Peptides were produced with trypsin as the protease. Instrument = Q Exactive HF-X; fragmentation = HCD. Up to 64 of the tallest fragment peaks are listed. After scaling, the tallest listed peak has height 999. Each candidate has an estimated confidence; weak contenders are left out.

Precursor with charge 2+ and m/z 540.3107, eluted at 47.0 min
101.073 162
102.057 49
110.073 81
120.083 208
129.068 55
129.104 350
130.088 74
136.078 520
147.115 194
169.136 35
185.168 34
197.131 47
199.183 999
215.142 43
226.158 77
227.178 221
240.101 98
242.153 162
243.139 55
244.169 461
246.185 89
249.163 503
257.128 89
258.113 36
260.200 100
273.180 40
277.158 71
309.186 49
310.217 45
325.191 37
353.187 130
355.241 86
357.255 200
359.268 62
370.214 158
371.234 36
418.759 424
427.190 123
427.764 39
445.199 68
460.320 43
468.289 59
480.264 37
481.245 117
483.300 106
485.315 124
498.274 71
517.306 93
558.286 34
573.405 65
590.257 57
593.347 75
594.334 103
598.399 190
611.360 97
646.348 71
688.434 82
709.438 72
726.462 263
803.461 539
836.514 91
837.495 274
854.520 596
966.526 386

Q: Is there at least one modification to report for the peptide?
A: No, nothing to report.

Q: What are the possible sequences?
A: IYDDLTIVK
P(correct): 0.99

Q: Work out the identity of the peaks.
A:
  147.115 y1
  246.185 y2
  359.268 y3
  460.320 y4
  573.405 y5
  688.434 y6
  803.461 y7
  966.526 y8
  277.158 b2
  129.104 y1-H2O
  130.088 y1-NH3
  249.163 a2
  445.199 DDLT internal
  136.078 imm. Y
Another precursor seems to contribute: LIQQLQLPK/2 at m/z 540.85, with b2 227.178, y2 244.169, b3 355.241, y3 357.255, b4 483.300, y4 485.315, y5 598.399, y6 726.462, y7 854.520